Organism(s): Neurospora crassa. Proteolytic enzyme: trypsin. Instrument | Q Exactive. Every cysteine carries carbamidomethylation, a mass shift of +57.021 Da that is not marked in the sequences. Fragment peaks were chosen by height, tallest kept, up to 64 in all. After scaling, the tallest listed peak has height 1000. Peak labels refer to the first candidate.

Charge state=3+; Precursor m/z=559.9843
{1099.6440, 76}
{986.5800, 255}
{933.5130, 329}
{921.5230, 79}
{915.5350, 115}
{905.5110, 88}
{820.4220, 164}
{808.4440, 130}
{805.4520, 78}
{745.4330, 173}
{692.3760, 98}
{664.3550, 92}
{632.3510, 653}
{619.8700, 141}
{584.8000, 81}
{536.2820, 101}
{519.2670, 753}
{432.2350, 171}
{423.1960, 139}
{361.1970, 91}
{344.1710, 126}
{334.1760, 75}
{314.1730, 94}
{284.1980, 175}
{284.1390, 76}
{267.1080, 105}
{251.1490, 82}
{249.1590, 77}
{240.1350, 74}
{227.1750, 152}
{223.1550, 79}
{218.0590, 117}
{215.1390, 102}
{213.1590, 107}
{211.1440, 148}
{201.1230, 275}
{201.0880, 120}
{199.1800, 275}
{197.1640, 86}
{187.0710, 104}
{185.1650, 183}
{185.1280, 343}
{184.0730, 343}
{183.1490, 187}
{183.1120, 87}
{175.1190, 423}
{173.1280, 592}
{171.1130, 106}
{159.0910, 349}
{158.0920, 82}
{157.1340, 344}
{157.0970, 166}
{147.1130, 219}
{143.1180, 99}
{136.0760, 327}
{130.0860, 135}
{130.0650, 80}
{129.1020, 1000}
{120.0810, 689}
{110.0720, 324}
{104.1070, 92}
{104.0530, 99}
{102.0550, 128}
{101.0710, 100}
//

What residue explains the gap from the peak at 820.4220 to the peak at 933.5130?
Peak-to-peak difference 113.0910; matches leucine or isoleucine (L/I), residue mass 113.0841.

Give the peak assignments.
- y1 +R, 175.1190
- y2 +W, 361.1970
- y3 +A, 432.2350
- y4 +S, 519.2670
- y5 +L, 632.3510
- y6 +I, 745.4330
- y8 +GL, 915.5350
- y9 +A, 986.5800
- y10 +I, 1099.6440
- b2 +GV, 157.0970
- b7, 692.3760
- b9 +AG, 820.4220
- b10 +L, 933.5130
- y1-NH3, 158.0920
- y2-NH3, 344.1710
- a2, 129.1020
- int GL-CO, 143.1180
- int IA-CO, 157.1340
- int GL, 171.1130
- int LS-CO, 173.1280
- int LS-H2O, 183.1120
- int IA, 185.1280
- int LI-CO, 199.1800
- int LS, 201.1230
- int HI-CO, 223.1550
- int LI, 227.1750
- int HI, 251.1490
- int EH, 267.1080
- int GLI, 284.1980
- int GVEH, 423.1960
- imm E, 102.0550
- imm H, 110.0720
- imm W, 159.0910

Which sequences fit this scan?
GVGVEHIAGLILSAWR
Assignment confidence: confident, 99%

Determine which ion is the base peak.
What appears at m/z 129.1020 is a2, namely the first 2 residues (GV), charge 1+, minus CO.

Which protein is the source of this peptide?
Urease accessory protein ureG (NCU01511, Q1K5K4), residues 245 to 260.

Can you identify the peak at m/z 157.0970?
Peak m/z 157.0970 -> b2: the first 2 residues (GV), charge 1+.

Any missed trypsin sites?
It has none.